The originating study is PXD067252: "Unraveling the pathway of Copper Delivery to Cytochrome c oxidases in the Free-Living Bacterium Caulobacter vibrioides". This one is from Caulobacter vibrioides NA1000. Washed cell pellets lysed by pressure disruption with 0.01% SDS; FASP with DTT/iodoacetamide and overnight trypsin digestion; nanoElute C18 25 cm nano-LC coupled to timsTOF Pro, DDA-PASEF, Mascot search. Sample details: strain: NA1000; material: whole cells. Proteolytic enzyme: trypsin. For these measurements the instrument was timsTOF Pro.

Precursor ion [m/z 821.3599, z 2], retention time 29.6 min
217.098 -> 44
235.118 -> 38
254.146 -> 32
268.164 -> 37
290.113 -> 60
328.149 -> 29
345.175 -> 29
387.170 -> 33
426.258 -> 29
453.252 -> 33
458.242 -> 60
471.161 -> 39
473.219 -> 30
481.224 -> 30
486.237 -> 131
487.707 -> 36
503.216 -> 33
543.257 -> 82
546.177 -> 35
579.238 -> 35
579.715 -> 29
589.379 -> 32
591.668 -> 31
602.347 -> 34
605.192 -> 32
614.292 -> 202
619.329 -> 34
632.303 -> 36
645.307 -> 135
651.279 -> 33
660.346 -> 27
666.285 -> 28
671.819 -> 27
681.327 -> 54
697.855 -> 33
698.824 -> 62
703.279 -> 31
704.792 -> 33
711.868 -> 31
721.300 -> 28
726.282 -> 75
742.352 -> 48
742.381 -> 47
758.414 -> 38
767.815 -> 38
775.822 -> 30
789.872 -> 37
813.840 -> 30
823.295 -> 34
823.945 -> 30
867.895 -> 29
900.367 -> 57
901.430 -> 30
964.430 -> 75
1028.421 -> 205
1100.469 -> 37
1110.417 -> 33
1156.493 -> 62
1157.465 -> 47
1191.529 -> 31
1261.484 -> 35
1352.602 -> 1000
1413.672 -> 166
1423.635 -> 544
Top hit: SMAPVGAGASM(+15.99)ADMMAK
Certainty: likely
Alternatives: SMAPVGAGASMADMM(+15.99)AK [unlikely]; SMAPVGAGASMADM(+15.99)MAK [unlikely]
The peaks do not settle the modification site.
From protein: Translation initiation factor IF-2 (infB, Q9AC25); Protein positions: 782-798; Neutral mass: 1640.705 Da
Interpreted peaks, taking the likeliest candidate: 1352.602 y14, 1423.635 y15, 1028.421 y10, 614.292 b7, 486.237 b5, 543.257 b6, 1156.493 y12, 290.113 b3, 458.242 a5, 900.367 y8, 742.352 b9, 268.164 int. APV, 387.170 b4, 666.285 y6